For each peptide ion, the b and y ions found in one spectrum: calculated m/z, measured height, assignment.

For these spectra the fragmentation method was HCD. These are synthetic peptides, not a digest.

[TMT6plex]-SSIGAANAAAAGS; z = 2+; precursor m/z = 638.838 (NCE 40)
106.05 4 y1
163.07 8 y2
234.11 1 y3
317.20 4 b1
404.23 9 b2
517.32 19 b3
574.34 38 b4
645.38 100 b5
716.41 78 b6
830.46 39 b7
901.49 14 b8
972.53 8 b9
1043.57 1 b10

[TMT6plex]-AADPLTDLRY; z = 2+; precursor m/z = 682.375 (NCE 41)
182.08 1 y1
301.21 21 b1
338.18 5 y2
372.24 16 b2
451.27 71 y3
487.27 100 b3
566.29 2 y4
584.32 11 b4
697.41 7 b5
798.46 1 b6
877.48 28 y7
913.48 11 b7

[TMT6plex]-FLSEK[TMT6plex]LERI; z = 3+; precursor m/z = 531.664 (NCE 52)
132.10 7 y1
288.20 33 y2
377.24 100 b1
417.25 21 y3
490.32 43 b2
530.33 5 y4
532.33 18 b5 2+
552.33 5 y7 2+
577.35 36 b3
706.40 24 b4

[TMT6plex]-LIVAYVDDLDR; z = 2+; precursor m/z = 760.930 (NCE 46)
175.12 100 y1
290.15 8 y2
343.25 82 b1
403.23 49 y3
456.34 48 b2
518.26 29 y4
555.41 31 b3
626.44 32 b4
633.28 3 y5
732.35 2 y6
789.51 7 b5
895.42 2 y7
966.45 3 y8
1065.52 3 y9
1118.63 1 b8
1178.61 2 y10